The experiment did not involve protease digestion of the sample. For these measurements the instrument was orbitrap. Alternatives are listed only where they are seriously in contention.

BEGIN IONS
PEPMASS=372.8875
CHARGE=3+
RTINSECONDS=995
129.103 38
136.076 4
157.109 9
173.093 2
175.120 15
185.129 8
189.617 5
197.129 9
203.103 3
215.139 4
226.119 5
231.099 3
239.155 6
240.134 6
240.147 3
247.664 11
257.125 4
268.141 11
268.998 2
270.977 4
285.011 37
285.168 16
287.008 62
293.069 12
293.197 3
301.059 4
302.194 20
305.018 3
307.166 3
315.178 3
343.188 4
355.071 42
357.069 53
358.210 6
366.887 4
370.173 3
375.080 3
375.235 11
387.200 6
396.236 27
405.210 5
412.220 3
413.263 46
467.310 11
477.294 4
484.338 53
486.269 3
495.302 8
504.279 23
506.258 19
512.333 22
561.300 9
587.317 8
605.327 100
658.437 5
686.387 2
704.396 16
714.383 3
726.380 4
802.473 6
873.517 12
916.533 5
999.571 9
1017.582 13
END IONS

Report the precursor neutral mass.
1115.641 Da, where the mass equals 3 times (m/z − 1.00728).

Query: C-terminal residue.
It is valine (V).

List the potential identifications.
* RQKVTERTV (confidence 99%)

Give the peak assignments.
b4-H2O(2+) 247.664; b2-NH3 268.141; b2 285.168; y3-NH3 358.210; precursor-H2O(3+) 366.887; y3 375.235; int. TER 387.200; b3-NH3 396.236; b3 413.263; a4 484.338; y4-H2O 486.269; b4-NH3 495.302; y4 504.279; b4 512.333; y5-H2O 587.317; y5 605.327; y6-H2O 686.387; y6 704.396; b8 999.571